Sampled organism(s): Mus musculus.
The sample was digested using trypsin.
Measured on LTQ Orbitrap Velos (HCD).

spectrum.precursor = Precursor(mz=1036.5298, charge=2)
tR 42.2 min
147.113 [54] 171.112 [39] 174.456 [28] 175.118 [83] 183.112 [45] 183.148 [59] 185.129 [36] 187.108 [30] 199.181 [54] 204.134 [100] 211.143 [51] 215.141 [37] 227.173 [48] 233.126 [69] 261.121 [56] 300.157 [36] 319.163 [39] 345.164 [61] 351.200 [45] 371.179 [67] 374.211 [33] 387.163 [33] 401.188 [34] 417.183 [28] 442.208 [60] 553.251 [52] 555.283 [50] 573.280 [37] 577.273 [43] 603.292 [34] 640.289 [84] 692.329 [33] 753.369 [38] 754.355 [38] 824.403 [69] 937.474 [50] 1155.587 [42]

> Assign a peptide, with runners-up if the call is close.
YPLC[Carbamidomethyl]ALQAFAIALSSFDGK
Estimated confidence: 99%
Runners-up: none close

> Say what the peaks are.
147.113 -> y1+; 187.108 -> y2-NH3+; 204.134 -> y2+; 233.126 -> a2+; 261.121 -> b2+; 319.163 -> y3+; 374.211 -> b3+; 442.208 -> internal PLC[Carbamidomethyl]A; 553.251 -> y5+; 640.289 -> y6+; 753.369 -> y7+; 824.403 -> y8+; 937.474 -> y9+; 1155.587 -> y11+